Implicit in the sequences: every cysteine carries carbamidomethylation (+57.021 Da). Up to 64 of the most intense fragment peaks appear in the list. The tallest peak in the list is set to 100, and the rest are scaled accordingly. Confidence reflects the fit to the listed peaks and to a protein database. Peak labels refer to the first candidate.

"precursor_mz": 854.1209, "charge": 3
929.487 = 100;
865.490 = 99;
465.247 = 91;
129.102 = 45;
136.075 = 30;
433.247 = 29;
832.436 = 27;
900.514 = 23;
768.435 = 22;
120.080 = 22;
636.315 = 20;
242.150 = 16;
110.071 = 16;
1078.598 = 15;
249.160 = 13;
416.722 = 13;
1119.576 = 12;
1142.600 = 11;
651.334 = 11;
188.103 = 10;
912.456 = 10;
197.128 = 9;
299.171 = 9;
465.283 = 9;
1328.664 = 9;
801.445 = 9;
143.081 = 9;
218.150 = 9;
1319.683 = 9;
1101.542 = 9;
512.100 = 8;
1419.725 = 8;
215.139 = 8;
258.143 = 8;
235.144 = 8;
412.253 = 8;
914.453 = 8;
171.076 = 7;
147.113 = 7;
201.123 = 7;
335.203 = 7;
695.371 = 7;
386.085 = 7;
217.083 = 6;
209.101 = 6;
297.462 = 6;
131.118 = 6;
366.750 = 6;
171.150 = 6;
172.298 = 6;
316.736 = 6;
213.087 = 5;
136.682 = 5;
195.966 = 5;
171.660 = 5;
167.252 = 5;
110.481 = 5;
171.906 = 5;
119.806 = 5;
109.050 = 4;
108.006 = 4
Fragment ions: 929.487 -> y9+ | 865.490 -> y9-CH4SO+ | 465.247 -> y9++ | 433.247 -> y9-CH4SO++ | 832.436 -> y8+ | 768.435 -> y8-CH4SO+ | 120.080 -> F immonium | 636.315 -> y6+ | 242.150 -> b2+ | 1078.598 -> y11-CH4SO+ | 416.722 -> y8++ | 1119.576 -> b10+ | 1142.600 -> y11+ | 912.456 -> y9-NH3+ | 197.128 -> internal VP | 299.171 -> b3+ | 1319.683 -> b12+ | 215.139 -> internal LT | 258.143 -> internal AVS | 412.253 -> b4+ | 201.123 -> internal IS | 217.083 -> internal DT
Proposed peptide: LQGLTFDKDTISVNVPPVGAVSM(ox)R [strong, 90%]
Mods: oxidation on M23
Molecular formula: C112H186N30O36S
Calculated mass: 2559.3367 Da
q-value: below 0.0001
Neutral mass: 2559.341 Da

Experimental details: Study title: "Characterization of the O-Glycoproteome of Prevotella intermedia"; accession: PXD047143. Material from Prevotella intermedia ATCC 25611 = DSM 20706 was analysed. The protease here was trypsin. Mass spectrometer used: Orbitrap Fusion Lumos.